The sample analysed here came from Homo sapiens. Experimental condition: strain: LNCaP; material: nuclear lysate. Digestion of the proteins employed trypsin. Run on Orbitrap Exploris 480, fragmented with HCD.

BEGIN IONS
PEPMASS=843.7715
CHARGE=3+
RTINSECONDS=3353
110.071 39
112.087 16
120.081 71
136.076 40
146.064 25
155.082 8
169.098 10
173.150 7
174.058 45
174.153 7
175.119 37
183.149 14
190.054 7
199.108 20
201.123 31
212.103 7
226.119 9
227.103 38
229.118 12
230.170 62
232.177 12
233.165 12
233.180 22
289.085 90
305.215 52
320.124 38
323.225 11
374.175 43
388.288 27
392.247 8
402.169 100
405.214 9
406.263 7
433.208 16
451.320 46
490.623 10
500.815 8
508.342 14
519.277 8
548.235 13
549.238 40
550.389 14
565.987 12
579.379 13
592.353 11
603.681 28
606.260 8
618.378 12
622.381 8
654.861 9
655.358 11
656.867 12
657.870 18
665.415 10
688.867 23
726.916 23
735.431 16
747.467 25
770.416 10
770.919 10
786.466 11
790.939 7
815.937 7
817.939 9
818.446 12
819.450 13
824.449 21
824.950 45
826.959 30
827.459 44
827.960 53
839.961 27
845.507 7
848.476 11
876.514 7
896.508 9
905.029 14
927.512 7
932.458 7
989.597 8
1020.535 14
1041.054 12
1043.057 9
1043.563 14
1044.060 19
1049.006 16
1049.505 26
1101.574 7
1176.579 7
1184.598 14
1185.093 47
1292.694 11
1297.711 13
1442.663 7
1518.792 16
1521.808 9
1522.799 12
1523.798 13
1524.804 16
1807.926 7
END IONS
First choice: (ac)-MDLFGDLPEPERSPRPAAGK(tmtpro) [almost certain]
Molecular formula: C105[13C]7H178N28[15N]2O34S | Monoisotopic mass: 2528.3018 Da | Share of listed intensity explained: 38% | Protein match: Integrin-linked kinase-associated serine/threonine phosphatase 2C (ILKAP, Q9H0C8) | Residues: 1-20 | Taxon: Homo sapiens | Order not fixed by the main ion series: D6-L7, P8-E9, P10-E11, P14-R15, P16-A17
Annotated peaks: y1 = 451.320, y2 = 508.342, y3 = 579.379, y5 = 747.467, y7++ = 500.815, y9++ = 622.381, y11++ = 735.431, y13++ = 848.476, b1 = 174.058, b2 = 289.085, b3 = 402.169, b4 = 549.238, b5 = 606.260, b12 = 1442.663, y11-NH3++ = 726.916, y12-H2O++ = 790.939, y13-NH3++ = 839.961, y14-NH3++ = 896.508, a1 = 146.064, a3 = 374.175, internal-FGD = 320.124, internal-DLFG = 433.208, imm(R-NH3) = 112.087, imm(F) = 120.081, whole tag = 305.215